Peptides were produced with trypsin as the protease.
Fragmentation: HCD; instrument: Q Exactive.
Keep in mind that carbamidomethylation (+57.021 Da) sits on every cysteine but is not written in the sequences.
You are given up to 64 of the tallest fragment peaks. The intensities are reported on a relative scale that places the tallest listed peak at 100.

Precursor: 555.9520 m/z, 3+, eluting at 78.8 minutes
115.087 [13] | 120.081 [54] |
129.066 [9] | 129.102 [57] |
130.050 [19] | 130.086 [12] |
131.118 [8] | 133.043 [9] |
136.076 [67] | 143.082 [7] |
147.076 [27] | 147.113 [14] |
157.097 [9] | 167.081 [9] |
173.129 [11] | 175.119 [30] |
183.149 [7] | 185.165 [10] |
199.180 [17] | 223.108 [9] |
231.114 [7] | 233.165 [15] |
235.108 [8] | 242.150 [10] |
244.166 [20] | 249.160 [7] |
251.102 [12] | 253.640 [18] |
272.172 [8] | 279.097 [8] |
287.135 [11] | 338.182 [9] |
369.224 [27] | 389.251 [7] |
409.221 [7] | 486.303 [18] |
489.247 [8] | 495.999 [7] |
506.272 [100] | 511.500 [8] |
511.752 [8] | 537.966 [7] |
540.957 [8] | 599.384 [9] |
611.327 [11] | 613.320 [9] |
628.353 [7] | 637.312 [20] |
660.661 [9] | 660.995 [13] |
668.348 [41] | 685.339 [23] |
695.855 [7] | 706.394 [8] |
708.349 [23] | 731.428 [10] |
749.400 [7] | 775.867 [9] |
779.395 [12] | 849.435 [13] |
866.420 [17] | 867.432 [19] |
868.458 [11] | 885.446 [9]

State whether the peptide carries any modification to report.
No modification to report.

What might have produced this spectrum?
EFKLNAPSAAMPYAR (99%)

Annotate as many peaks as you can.
120.081 imm. F, 136.076 imm. Y, 175.119 y1, 253.640 y4 2+, 409.221 y3, 489.247 y4-NH3, 506.272 y4, 637.312 y5, 708.349 y6, 779.395 y7, 866.420 y8

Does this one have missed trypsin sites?
Uncut after K3; total 1.

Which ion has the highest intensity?
The ion y4 gives the peak at m/z 506.272; it corresponds to the last 4 residues (PYAR), charge 1+.